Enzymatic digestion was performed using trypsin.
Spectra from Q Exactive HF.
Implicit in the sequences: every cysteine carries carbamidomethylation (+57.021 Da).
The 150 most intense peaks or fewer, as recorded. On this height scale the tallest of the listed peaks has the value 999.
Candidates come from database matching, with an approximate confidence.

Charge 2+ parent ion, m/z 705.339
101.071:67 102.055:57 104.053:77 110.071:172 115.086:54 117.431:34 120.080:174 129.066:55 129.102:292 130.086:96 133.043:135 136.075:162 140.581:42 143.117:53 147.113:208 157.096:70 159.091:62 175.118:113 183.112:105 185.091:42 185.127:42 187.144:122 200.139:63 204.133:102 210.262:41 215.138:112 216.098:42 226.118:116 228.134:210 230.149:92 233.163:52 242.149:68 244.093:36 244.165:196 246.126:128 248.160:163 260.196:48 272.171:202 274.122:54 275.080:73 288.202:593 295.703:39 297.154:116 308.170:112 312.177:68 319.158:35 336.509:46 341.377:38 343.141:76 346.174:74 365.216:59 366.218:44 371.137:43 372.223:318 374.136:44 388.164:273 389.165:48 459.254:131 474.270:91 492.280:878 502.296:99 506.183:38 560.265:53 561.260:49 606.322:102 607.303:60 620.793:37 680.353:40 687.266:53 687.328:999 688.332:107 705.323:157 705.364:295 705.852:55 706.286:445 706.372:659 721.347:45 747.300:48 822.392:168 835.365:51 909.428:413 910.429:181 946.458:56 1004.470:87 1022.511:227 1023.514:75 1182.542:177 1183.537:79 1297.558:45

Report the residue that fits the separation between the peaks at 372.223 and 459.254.
Here the gap is 87.031, a match for serine (S) with its residue mass of 87.032.

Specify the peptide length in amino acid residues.
12 amino acid residues.

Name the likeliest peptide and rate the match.
INCLSTDFSPQK (0.99)

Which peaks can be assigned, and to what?
mz,ion
147.11,y1
372.22,y3
459.25,y4
606.32,y5
721.35,y6
822.39,y7
909.43,y8
1022.51,y9
1182.54,y10
228.13,b2
388.16,b3
129.10,y1-18
130.09,y1-17
371.14,b3-17
200.14,a2
101.07,Q immonium
120.08,F immonium
133.04,C(cam) immonium
389.17,b3 iso1
910.43,y8 iso1
1023.51,y9 iso1
1183.54,y10 iso1

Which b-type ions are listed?
b2 and b3.

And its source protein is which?
Grainyhead-like protein 2 homolog isoform X1 (LOC116297570, A0A6P8IAD2, Actinia tenebrosa), residues 374 to 385.

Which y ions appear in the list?
y1, y3, y4, y5, y6, y7, y8, y9 and y10.

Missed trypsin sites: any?
None were missed.